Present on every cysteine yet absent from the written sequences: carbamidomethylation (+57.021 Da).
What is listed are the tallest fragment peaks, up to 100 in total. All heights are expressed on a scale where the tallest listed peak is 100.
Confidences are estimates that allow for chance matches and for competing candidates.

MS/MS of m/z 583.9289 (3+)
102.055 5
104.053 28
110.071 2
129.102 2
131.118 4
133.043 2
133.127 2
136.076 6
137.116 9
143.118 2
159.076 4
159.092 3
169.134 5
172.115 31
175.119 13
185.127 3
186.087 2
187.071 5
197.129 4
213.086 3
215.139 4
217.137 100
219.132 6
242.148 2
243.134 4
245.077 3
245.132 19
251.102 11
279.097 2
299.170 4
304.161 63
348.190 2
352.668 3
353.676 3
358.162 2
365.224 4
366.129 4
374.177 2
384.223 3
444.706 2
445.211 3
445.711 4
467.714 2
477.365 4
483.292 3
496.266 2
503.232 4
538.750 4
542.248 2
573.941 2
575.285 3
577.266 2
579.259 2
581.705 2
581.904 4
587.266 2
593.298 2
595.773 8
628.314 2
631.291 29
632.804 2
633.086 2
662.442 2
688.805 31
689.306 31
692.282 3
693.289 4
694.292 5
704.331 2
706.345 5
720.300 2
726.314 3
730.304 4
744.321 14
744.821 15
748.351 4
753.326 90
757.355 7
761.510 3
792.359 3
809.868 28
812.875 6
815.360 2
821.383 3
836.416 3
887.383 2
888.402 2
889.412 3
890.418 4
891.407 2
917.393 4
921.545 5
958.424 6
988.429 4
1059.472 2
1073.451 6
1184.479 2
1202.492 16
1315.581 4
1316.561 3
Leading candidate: MLEDANAATEERDER, 99%
Mods: none; Theoretical neutral mass: 1748.7635 Da; Precursor error: +0.8 ppm; Share of listed intensity explained: 65%; Bonds covered: 12 of 14; Species: Homo sapiens; Measured neutral mass: 1748.765 Da
Matched peaks: [(217.137, "a2"), (753.326, "y13++"), (304.161, "y2"), (689.306, "y12++ isotope"), (688.805, "y12++"), (631.291, "y11++"), (104.053, "imm(M)"), (809.868, "y14++"), (245.132, "b2"), (744.821, "y13-H2O++ isotope"), (744.321, "y13-H2O++"), (175.119, "y1"), (595.773, "y10++"), (187.071, "int(DA)"), (102.055, "imm(E)"), (215.139, "int(LE-CO)"), (503.232, "y8++"), (988.429, "y8-NH3"), (159.076, "int(DA-CO)"), (243.134, "int(LE)"), (538.750, "y9++"), (575.285, "y4"), (245.077, "int(ED)"), (352.668, "y5++"), (815.360, "y6-H2O"), (1059.472, "y9-NH3"), (374.177, "b3"), (704.331, "y5"), (186.087, "int(AN)"), (467.714, "y7++"), (358.162, "int(LED)")]

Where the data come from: The sample comes from Homo sapiens. The sample: extract: whole proteome; method: triplex SILAC (light/medium/heavy), basic reversed-phase fractionation, Q Exactive; silac mix: light DMSO, medium lenalidomide 1 uM, heavy lenalidomide 10 uM; fraction: 05. Digest: trypsin. How were the ions fragmented? By HCD.